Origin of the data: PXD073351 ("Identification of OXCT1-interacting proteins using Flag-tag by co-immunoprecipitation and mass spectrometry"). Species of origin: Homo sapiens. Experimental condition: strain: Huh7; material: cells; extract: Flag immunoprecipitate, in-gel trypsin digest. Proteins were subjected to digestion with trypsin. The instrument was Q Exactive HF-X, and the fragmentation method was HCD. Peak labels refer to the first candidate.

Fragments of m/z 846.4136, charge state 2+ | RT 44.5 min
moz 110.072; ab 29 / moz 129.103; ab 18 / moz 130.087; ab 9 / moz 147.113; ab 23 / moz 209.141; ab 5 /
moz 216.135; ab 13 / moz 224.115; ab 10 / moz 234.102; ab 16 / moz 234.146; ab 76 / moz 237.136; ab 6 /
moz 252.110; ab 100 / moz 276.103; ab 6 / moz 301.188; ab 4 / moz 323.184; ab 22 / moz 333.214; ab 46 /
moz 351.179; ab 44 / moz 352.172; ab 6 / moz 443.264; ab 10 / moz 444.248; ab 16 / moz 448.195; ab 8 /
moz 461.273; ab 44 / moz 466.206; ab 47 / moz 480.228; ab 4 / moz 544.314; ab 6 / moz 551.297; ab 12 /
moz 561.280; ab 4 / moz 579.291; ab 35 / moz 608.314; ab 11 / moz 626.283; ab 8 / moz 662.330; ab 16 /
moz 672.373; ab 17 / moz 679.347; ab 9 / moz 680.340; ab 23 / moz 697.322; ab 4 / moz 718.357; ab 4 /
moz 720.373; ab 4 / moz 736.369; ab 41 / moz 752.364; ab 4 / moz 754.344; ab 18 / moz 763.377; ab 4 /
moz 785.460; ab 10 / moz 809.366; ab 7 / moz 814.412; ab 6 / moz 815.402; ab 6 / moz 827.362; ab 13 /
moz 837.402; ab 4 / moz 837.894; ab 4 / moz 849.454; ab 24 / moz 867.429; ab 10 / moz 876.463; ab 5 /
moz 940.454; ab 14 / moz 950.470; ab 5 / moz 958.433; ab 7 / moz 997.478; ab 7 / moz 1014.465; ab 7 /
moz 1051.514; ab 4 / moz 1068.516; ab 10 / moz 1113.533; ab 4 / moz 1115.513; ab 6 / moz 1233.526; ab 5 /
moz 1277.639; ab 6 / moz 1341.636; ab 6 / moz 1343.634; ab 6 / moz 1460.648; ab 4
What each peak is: 147.113 [y1]; 234.146 [y2]; 333.214 [y3]; 461.273 [y4]; 752.364 [y7]; 1113.533 [y10]; 1341.636 [y12]; 252.110 [b3]; 351.179 [b4]; 466.206 [b5]; 579.291 [b6]; 680.340 [b7]; 940.454 [b9]; 997.478 [b10]; 1068.516 [b11]; 129.103 [y1-H2O]; 130.087 [y1-NH3]; 216.135 [y2-H2O]; 443.264 [y4-H2O]; 444.248 [y4-NH3]; 1277.639 [y12-CH4SO]; 234.102 [b3-H2O]; 448.195 [b5-H2O]; 561.280 [b6-H2O]; 662.330 [b7-H2O]; 763.377 [b8-CH4SO]; 809.366 [b8-H2O]; 876.463 [b9-CH4SO]; 224.115 [a3]; 323.184 [a4]; 551.297 [a6]; 814.412 [precursor-CH4SO++]; 837.402 [precursor-H2O++]; 837.894 [precursor-NH3++]; 209.141 [int HV-CO]; 237.136 [int HV]; 110.072 [imm(H)]
Plausible peptides:
1. GGHVDLTM[+15.9949]LGAM[+31.9898]QVSK	90%
Modified residues: oxidation on M8 and dioxidation on M12
Calculated monoisotopic mass: 1690.8018 Da
Bonds covered: 12 of 15
Protein: Succinyl-CoA:3-ketoacid coenzyme A transferase 1, mitochondrial (OXCT1, P55809)
Position in protein: 391-406
Protein's organism: Homo sapiens
Precursor neutral mass: 1690.813 Da
Order taken from the database: G1-H3, M8-L9